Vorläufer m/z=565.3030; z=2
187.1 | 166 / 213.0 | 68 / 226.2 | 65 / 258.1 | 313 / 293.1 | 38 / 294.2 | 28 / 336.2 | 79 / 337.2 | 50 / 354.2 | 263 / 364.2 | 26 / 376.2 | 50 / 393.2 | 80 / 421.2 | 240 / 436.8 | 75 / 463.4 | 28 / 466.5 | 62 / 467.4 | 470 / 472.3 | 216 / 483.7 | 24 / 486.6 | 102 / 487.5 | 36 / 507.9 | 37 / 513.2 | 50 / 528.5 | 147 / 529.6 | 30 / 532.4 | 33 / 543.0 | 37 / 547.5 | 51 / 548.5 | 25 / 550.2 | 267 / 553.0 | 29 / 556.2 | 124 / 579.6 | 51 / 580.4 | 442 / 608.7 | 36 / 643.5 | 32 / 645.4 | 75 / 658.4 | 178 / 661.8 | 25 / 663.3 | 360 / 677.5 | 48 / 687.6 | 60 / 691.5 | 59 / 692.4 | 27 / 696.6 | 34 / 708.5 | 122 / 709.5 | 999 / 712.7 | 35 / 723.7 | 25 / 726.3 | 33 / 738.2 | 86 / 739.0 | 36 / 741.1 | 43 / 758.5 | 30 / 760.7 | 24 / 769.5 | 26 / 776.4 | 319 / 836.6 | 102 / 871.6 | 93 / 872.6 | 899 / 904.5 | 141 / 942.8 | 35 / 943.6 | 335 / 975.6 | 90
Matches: {"DAAYEIIQAK(+8)": "confident"}
Chemical formula: C44[13C]6H80N10[15N]2O17; Calculated monoisotopic mass: 1128.5906 Da; Precursor error: +0.7 ppm; Share of listed intensity explained: 74%; Backbone bonds with an ion: 9 of 9; Protein match: L-lactate dehydrogenase 2 (ldh2, A6QK89); Protein positions: 219-228
Fragment annotation:
| m/z | ion |
|---|---|
| 226.2 | y2 |
| 354.2 | y3 |
| 467.4 | y4 |
| 580.4 | y5 |
| 709.5 | y6 |
| 872.6 | y7 |
| 436.8 | y7 2+ |
| 943.6 | y8 |
| 472.3 | y8 2+ |
| 507.9 | y9 2+ |
| 187.1 | b2 |
| 258.1 | b3 |
| 421.2 | b4 |
| 550.2 | b5 |
| 663.3 | b6 |
| 776.4 | b7 |
| 904.5 | b8 |
| 975.6 | b9 |
| 336.2 | y3-H2O |
| 691.5 | y6-H2O |
| 645.4 | b6-H2O |
| 393.2 | a4 |
| 556.2 | precursor-H2O 2+ |

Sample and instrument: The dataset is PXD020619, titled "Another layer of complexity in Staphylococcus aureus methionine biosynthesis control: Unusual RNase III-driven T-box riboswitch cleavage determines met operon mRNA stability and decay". The sample under study is from Staphylococcus aureus subsp. aureus str. Newman. The peptides result from digestion with trypsin. Ions fragmented via CID. Fragment tolerance: 0.5 m/z.